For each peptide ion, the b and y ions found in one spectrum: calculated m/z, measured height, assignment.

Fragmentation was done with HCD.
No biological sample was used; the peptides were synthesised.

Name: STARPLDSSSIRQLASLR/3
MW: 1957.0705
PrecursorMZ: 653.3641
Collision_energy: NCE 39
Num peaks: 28
175.119 76 y1+
189.087 18 b2+
288.203 5 y2+
371.198 2 b7++
375.235 9 y3+
414.714 4 b8++
416.225 23 b4+
446.272 19 y4+
478.804 4 y8++
559.356 19 y5+
565.836 5 y10++
609.352 100 y11++
626.362 4 b6+
636.339 15 b12++
666.865 15 y12++
687.415 34 y6+
700.368 7 b13++
723.407 13 y13++
741.389 66 b7+
756.910 10 b14++
771.934 82 y14++
792.429 11 b15++
828.421 7 b8+
835.945 17 b16++
892.487 7 b17++
915.453 8 b9+
1002.485 18 b10+
1115.569 3 b11+

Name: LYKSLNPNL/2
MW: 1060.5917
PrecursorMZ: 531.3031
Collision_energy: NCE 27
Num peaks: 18
132.102 13 y1+
246.145 18 y2+
277.155 28 b2+
343.198 100 y3+
360.208 2 b6++
405.250 5 b3+
408.734 3 b7++
457.241 18 y4+
465.756 2 b8++
492.282 8 b4+
570.325 1 y5+
605.366 12 b5+
657.357 9 y6+
719.409 53 b6+
785.452 27 y7+
816.461 2 b7+
930.504 3 b8+
948.515 5 y8+

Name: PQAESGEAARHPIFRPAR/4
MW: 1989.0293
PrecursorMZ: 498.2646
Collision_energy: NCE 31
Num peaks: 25
172.108 1 y3++
175.119 3 y1+
216.131 1 y5+++
226.119 14 b2+
297.156 3 b3+
343.209 1 y3+
426.198 1 b4+
428.761 2 y7++
431.255 5 y11+++
448.893 1 b13+++
493.276 3 y13+++
497.291 3 y8++
497.916 3 b14+++
499.239 2 b10++
522.287 11 y14+++
565.301 14 y15+++
567.768 1 b11++
582.301 1 b16+++
588.980 100 y16+++
631.666 45 y17+++
672.836 6 b13++
739.410 1 y13++
782.926 2 y14++
847.448 2 y15++
882.966 1 y16++

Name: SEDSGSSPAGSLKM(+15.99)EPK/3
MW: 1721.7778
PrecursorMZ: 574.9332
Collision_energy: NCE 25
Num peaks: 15
147.113 2 y1+
217.082 37 b2+
244.166 4 y2+
332.109 12 b3+
419.141 3 b4+
537.287 9 y10++
580.803 9 y11++
624.319 10 y12++
648.339 1 y5+
652.829 25 y13++
696.345 35 y14++
753.859 100 y15++
818.380 2 y16++
905.476 1 y8+
1073.566 3 y10+

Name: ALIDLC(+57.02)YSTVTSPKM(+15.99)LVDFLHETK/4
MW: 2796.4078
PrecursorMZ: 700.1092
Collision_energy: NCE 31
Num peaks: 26
147.113 19 y1+
185.128 100 b2+
248.160 9 y2+
298.213 15 b3+
314.177 3 y5++
377.203 5 y3+
413.239 24 b4+
445.224 3 y7++
514.262 17 y4+
627.346 7 y5+
688.866 5 y11++
737.392 24 y12++
758.038 19 y19+++
774.414 18 y6+
780.908 10 y13++
795.732 6 y20+++
831.432 23 y14++
849.417 14 b7+
880.966 12 y15++
889.441 25 y7+
931.490 23 y16++
975.006 42 y17++
1056.538 41 y18++
1136.553 23 y19++
1136.566 23 b10+
1250.609 10 y21++

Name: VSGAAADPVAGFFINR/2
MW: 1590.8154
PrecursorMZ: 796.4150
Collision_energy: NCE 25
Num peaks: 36
175.119 2 y1+
187.108 2 b2+
244.129 6 b3+
289.162 6 y2+
315.166 12 b4+
386.203 15 b5+
402.246 4 y3+
457.241 14 b6+
510.785 7 y9++
549.314 9 y4+
568.298 2 y10++
572.267 35 b7+
603.817 1 y11++
639.336 2 y12++
669.320 2 b8+
674.854 2 y13++
696.383 3 y5+
703.365 4 y14++
746.881 3 y15++
753.404 18 y6+
768.389 6 b9+
824.441 17 y7+
839.426 5 b10+
896.447 1 b11+
923.510 4 y8+
1020.562 100 y9+
1043.516 2 b12+
1135.589 36 y10+
1190.584 1 b13+
1206.627 23 y11+
1277.664 12 y12+
1303.668 1 b14+
1348.701 1 y13+
1405.722 2 y14+
1417.711 1 b15+
1492.754 1 y15+

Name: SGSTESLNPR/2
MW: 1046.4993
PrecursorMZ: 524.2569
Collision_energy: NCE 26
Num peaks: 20
145.061 13 b2+
175.119 3 y1+
232.093 15 b3+
272.172 40 y2+
333.140 4 b4+
358.190 1 y6++
386.215 30 y3+
408.714 9 y7++
452.230 9 y8++
462.183 8 b5+
480.741 1 y9++
499.299 27 y4+
549.215 2 b6+
586.331 100 y5+
662.299 2 b7+
715.373 66 y6+
776.342 3 b8+
816.421 37 y7+
903.453 12 y8+
960.474 2 y9+

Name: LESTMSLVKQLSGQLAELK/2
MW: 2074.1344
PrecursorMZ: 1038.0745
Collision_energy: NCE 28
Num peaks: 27
147.113 23 y1+
243.134 7 b2+
260.197 56 y2+
389.239 32 y3+
431.214 10 b4+
460.277 28 y4+
573.361 15 y5+
751.898 7 b14++
758.441 41 y7+
808.440 26 b15++
843.958 11 b16++
845.473 65 y8+
861.439 37 b8+
873.495 17 y16++
908.480 36 b17++
917.011 67 y17++
958.557 59 y9+
965.022 12 b18++
989.534 8 b9+
1086.615 72 y10+
1117.592 29 b10+
1214.710 100 y11+
1230.676 33 b11+
1313.779 52 y12+
1317.708 10 b12+
1426.863 22 y13+
1513.895 20 y14+

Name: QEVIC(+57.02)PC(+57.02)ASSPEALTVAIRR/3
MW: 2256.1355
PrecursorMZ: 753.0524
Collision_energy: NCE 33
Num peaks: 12
175.119 17 y1+
258.108 22 b2+
357.177 17 b3+
563.341 2 y10++
650.373 7 y12++
685.891 7 y13++
765.906 12 y14++
814.433 100 y15++
894.448 61 y16++
950.990 30 y17++
1000.524 23 y18++
1065.046 4 y19++

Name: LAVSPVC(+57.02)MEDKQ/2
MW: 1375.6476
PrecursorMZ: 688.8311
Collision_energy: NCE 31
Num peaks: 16
147.076 2 y1+
185.128 100 b2+
275.171 6 y2+
284.197 26 b3+
371.229 19 b4+
390.198 7 y3+
503.720 52 y8++
519.241 7 y4+
547.236 15 y9++
650.281 10 y5+
810.312 22 y6+
909.380 7 y7+
1006.433 80 y8+
1093.465 60 y9+
1192.534 19 y10+
1263.571 8 y11+

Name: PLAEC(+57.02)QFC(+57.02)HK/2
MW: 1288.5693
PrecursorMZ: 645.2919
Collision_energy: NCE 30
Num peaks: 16
147.113 17 y1+
211.144 49 b2+
282.181 26 b3+
284.172 18 y2+
411.224 14 b4+
444.202 16 y3+
504.705 6 y7++
540.224 23 y8++
591.271 15 y4+
596.766 20 y9++
699.313 4 b6+
719.329 6 y5+
879.360 26 y6+
1008.403 35 y7+
1079.440 100 y8+
1192.524 26 y9+

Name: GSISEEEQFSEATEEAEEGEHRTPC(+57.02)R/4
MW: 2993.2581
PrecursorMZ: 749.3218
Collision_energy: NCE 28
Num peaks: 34
145.061 4 b2+
175.119 5 y1+
258.145 9 b3+
345.177 20 b4+
345.179 20 y5++
413.709 6 y6++
474.219 5 b5+
506.741 14 y8++
567.581 12 y14+++
571.262 18 y9++
591.260 8 y15+++
634.275 5 y16+++
635.783 20 y10++
663.285 11 y17+++
671.302 45 y11++
712.308 15 y18+++
732.305 12 b7+
735.823 65 y12++
800.344 77 y13++
826.410 4 y6+
841.023 6 y21+++
850.868 91 y14++
860.363 9 b8+
884.037 10 y22+++
886.387 85 y15++
887.379 28 b24+++
913.047 24 y23+++
950.908 47 y16++
994.424 100 y17++
1007.432 8 b9+
1067.958 69 y18++
1131.988 21 y19++
1196.509 11 y20++
1261.030 8 y21++

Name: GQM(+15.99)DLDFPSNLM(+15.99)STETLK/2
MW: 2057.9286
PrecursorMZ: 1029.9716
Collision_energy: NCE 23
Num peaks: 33
147.113 2 y1+
186.087 3 b2+
260.197 2 y2+
333.123 4 b3+
361.245 4 y3+
448.150 6 b4+
490.287 2 y4+
561.234 13 b5+
591.335 1 y5+
676.261 19 b6+
678.367 6 y6+
692.345 1 y12++
823.329 40 b7+
825.402 6 y7+
920.382 1 b8+
937.432 12 y16++
938.486 4 y8+
1007.414 1 b9+
1052.529 3 y9+
1121.457 1 b10+
1139.561 5 y10+
1234.541 3 b11+
1236.614 100 y11+
1381.576 2 b12+
1383.682 31 y12+
1498.709 24 y13+
1569.656 1 b14+
1611.793 5 y14+
1698.699 1 b15+
1726.820 5 y15+
1799.746 1 b16+
1873.856 1 y16+
1912.830 1 b17+